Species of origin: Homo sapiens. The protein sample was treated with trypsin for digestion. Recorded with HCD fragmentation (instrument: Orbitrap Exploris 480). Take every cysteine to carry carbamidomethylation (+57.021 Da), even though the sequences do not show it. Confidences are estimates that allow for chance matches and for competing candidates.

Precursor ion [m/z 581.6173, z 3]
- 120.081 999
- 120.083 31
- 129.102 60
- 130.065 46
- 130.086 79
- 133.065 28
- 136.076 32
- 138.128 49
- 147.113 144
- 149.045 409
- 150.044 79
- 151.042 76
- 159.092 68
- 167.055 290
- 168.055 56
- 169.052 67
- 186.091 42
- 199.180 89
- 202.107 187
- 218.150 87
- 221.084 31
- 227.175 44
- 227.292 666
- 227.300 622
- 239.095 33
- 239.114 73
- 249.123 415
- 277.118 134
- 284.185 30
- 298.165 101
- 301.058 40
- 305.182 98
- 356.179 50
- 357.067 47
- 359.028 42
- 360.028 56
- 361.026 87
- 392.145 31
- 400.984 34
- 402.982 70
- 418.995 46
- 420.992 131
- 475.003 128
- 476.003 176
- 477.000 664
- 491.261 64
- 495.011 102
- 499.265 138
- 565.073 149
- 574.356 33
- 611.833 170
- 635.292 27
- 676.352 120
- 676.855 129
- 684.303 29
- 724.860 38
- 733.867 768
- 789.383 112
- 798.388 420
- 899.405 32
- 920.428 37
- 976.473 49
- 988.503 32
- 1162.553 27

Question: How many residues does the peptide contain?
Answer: Residues: 14.

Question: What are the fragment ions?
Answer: immonium F = 120.081, y(12)++ = 733.867, y(13)++ = 798.388, a(2) = 249.123, y(10)++ = 611.833, y(1) = 147.113, b(2) = 277.118, y(11)++ iso1 = 676.855, y(11)++ = 676.352, y(13)-H2O++ = 789.383, y(3) = 305.182, int(LL-CO) = 199.180, y(2) = 218.150, y(1)-NH3 = 130.086, immonium W = 159.092, y(4) = 491.261, y(1)-H2O = 129.102, int(LL) = 227.175, y(12)-H2O++ = 724.860, b(3) = 392.145

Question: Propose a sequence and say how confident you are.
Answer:
#1 FEDESFDRLLWSAK	0.99

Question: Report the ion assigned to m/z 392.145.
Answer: m/z 392.145, ion b(3), the first 3 residues (FED), charge 1+.